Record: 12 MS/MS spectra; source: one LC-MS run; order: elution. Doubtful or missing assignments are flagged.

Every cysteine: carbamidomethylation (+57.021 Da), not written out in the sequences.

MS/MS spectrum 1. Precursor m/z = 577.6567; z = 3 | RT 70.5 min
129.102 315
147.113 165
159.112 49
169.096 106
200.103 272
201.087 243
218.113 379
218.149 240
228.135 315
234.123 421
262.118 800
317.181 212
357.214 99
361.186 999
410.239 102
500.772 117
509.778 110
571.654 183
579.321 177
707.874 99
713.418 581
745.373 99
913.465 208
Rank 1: EHRKPEQLPLDAVAK
Est. probability: 0.90
Matched peaks:
129.102 315 y1-H2O
147.113 165 y1
159.112 49 y3²⁺
169.096 106 ?
200.103 272 ?
201.087 243 ?
218.113 379 ?
218.149 240 y2
228.135 315 ?
234.123 421 ?
262.118 800 ?
317.181 212 ?
357.214 99 y7²⁺
361.186 999 ?
410.239 102 ?
500.772 117 b8-H2O²⁺
509.778 110 b8²⁺
571.654 183 parent-H2O³⁺
579.321 177 ?
707.874 99 b12²⁺
713.418 581 y7
745.373 99 ?
913.465 208 ?

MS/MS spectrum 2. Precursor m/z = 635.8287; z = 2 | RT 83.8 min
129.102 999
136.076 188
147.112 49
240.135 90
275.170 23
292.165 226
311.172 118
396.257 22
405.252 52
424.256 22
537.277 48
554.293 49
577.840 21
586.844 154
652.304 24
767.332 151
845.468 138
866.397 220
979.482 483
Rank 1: YKLVDDYAQR
Est. probability: 0.90
Matched peaks:
129.102 999 ?
136.076 188 immonium Y
147.112 49 ?
240.135 90 ?
275.170 23 ?
292.165 226 b2
311.172 118 ?
396.257 22 ?
405.252 52 b3
424.256 22 ?
537.277 48 y4
554.293 49 y9²⁺
577.840 21 ?
586.844 154 ?
652.304 24 y5
767.332 151 y6
845.468 138 ?
866.397 220 y7
979.482 483 y8

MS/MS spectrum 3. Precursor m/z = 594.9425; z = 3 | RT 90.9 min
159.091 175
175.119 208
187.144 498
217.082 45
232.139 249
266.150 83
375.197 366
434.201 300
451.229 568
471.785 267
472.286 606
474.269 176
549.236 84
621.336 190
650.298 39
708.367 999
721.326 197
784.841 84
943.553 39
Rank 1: TLWQHCHVATMADGR
Est. probability: 0.90
Matched peaks:
159.091 175 immonium W
175.119 208 y1
187.144 498 a2
217.082 45 ?
232.139 249 y2
266.150 83 ?
375.197 366 ?
434.201 300 ?
451.229 568 ?
471.785 267 ?
472.286 606 ?
474.269 176 ?
549.236 84 y5
621.336 190 ?
650.298 39 y6
708.367 999 ?
721.326 197 y7
784.841 84 y13²⁺
943.553 39 ?

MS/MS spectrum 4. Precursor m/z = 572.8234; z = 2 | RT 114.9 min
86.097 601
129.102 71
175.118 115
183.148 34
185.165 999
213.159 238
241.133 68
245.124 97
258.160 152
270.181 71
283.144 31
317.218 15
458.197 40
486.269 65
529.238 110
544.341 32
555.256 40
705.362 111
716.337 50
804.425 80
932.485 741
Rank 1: VIGAVEQMGIK
Est. probability: 0.99
Matched peaks:
86.097 601 immonium L/I
129.102 71 y1-H2O
175.118 115 ?
183.148 34 ?
185.165 999 a2
213.159 238 b2
241.133 68 ?
245.124 97 ?
258.160 152 ?
270.181 71 b3
283.144 31 ?
317.218 15 y3
458.197 40 ?
486.269 65 ?
529.238 110 ?
544.341 32 ?
555.256 40 ?
705.362 111 y6
716.337 50 ?
804.425 80 y7
932.485 741 y9

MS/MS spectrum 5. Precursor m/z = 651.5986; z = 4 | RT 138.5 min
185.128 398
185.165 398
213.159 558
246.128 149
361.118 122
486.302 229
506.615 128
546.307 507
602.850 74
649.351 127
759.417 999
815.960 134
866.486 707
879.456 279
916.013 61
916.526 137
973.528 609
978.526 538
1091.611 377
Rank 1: LAAECIDVTLPGRGQATGGLHPITR
Est. probability: 0.90
Matched peaks:
185.128 398 b2
185.165 398 ?
213.159 558 ?
246.128 149 ?
361.118 122 int. AEC
486.302 229 y4
506.615 128 y15³⁺
546.307 507 ?
602.850 74 ?
649.351 127 y19³⁺
759.417 999 y15²⁺
815.960 134 y16²⁺
866.486 707 y17²⁺
879.456 279 ?
916.013 61 y18²⁺
916.526 137 ?
973.528 609 y19²⁺
978.526 538 ?
1091.611 377 ?

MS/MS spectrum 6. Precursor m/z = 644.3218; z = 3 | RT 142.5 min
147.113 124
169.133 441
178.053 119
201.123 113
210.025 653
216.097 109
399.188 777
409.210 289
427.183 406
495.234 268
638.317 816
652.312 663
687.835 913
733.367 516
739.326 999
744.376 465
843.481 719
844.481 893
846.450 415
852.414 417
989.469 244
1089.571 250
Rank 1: QSDILATGGVHIGGTDFDK
Est. probability: 0.99
Matched peaks:
147.113 124 y1
169.133 441 ?
178.053 119 ?
201.123 113 ?
210.025 653 ?
216.097 109 b2
399.188 777 ?
409.210 289 y3
427.183 406 b4-NH3
495.234 268 y9²⁺
638.317 816 parent-H2O³⁺
652.312 663 y13²⁺
687.835 913 y14²⁺
733.367 516 ?
739.326 999 y7
744.376 465 y15²⁺
843.481 719 ?
844.481 893 ?
846.450 415 ?
852.414 417 y8
989.469 244 y9
1089.571 250 ?

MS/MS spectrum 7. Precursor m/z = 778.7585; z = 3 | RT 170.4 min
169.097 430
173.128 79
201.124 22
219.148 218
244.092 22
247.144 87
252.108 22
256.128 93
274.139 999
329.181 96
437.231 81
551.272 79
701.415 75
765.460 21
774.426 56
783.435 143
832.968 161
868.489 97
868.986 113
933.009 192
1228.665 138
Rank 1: WLHNPLLPVHASTVVAEPVPAS
Est. probability: 0.90
Matched peaks:
169.097 430 int. PA
173.128 79 int. TV-CO
201.124 22 int. TV
219.148 218 ?
244.092 22 ?
247.144 87 ?
252.108 22 int. HN
256.128 93 y3-H2O
274.139 999 y3
329.181 96 ?
437.231 81 b3
551.272 79 b4
701.415 75 ?
765.460 21 ?
774.426 56 b14-H2O²⁺
783.435 143 b14²⁺
832.968 161 b15²⁺
868.489 97 ?
868.986 113 ?
933.009 192 b17²⁺
1228.665 138 ?

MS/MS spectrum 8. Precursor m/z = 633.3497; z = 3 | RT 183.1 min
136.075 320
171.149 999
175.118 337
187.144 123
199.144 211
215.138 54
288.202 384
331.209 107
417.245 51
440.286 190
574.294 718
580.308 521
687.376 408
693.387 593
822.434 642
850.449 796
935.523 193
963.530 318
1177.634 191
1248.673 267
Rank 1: VVSLNHAELIELYEIR
Est. probability: 0.70
Next best: VVSLNHAELLELYEIR (prob. 0.30)
The sequence fits with Ile and with Leu.
Matched peaks (first sequence):
136.075 320 immonium Y
171.149 999 a2
175.118 337 y1
187.144 123 ?
199.144 211 b2
215.138 54 ?
288.202 384 y2
331.209 107 ?
417.245 51 y3
440.286 190 ?
574.294 718 ?
580.308 521 y4
687.376 408 ?
693.387 593 y5
822.434 642 y6
850.449 796 b8
935.523 193 y7
963.530 318 b9
1177.634 191 y9
1248.673 267 y10

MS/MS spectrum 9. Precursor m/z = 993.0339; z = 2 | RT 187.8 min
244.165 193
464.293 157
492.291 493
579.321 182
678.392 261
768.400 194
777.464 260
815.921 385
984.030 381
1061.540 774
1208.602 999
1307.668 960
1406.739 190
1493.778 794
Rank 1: IGAIHSVVFGGFSPEALAGR
Est. probability: 0.90
Matched peaks:
244.165 193 ?
464.293 157 a5
492.291 493 b5
579.321 182 b6
678.392 261 b7
768.400 194 ?
777.464 260 b8
815.921 385 y16²⁺
984.030 381 parent-H2O²⁺
1061.540 774 y11
1208.602 999 y12
1307.668 960 y13
1406.739 190 y14
1493.778 794 y15

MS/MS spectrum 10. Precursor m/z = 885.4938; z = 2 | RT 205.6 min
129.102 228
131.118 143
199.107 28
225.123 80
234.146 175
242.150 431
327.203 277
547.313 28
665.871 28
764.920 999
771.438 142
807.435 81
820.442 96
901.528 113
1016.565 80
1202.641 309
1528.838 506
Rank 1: IQPTKWDGILAALESK
Est. probability: 0.45
Next best: LQPTKWDGILAALESK (prob. 0.45)
The sequence fits with Ile and with Leu.
Matched peaks (first sequence):
129.102 228 y1-H2O
131.118 143 ?
199.107 28 int. PT
225.123 80 b2-NH3
234.146 175 y2
242.150 431 b2
327.203 277 int. PTK
547.313 28 y5
665.871 28 y12²⁺
764.920 999 y14²⁺
771.438 142 ?
807.435 81 ?
820.442 96 y15-NH3²⁺
901.528 113 y9
1016.565 80 y10
1202.641 309 y11
1528.838 506 y14

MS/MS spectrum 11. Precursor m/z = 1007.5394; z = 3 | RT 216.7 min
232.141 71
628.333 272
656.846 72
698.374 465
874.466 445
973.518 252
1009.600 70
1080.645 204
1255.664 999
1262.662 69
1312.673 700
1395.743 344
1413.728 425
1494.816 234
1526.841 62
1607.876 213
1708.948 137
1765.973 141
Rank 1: VLIEGDRLLAGEEVLTGPGGAVTLELADGR
Est. probability: 0.90
Matched peaks:
232.141 71 y2
628.333 272 y13²⁺
656.846 72 y14²⁺
698.374 465 b13²⁺
874.466 445 y8
973.518 252 y9
1009.600 70 b9
1080.645 204 b10
1255.664 999 y13
1262.662 69 ?
1312.673 700 y14
1395.743 344 b13
1413.728 425 y15
1494.816 234 b14
1526.841 62 y16
1607.876 213 b15
1708.948 137 b16
1765.973 141 b17

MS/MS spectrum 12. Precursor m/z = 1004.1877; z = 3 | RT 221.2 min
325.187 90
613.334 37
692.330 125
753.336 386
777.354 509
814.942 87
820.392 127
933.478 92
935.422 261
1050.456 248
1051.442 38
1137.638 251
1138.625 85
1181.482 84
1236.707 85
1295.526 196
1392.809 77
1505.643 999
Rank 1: LIAEWKPDAIVVGLPLNMDGTPSEMSAR
Est. probability: 0.90
Matched peaks:
325.187 90 int. PLN
613.334 37 b5
692.330 125 ?
753.336 386 y14²⁺
777.354 509 y7
814.942 87 ?
820.392 127 ?
933.478 92 ?
935.422 261 y9
1050.456 248 y10
1051.442 38 ?
1137.638 251 b10
1138.625 85 ?
1181.482 84 y11
1236.707 85 b11
1295.526 196 y12
1392.809 77 b13
1505.643 999 y14

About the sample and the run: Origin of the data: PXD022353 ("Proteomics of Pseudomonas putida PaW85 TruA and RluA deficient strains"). Sampled organism(s): Pseudomonas putida KT2440. Sample conditions: strain: PaW85 (KT2440 isogenic); material: whole cells; genotype: truA deletion; medium: M9 glucose + casamino acids; time: mid-log phase. The digest was prepared with trypsin. The peptides were measured on LTQ Orbitrap XL.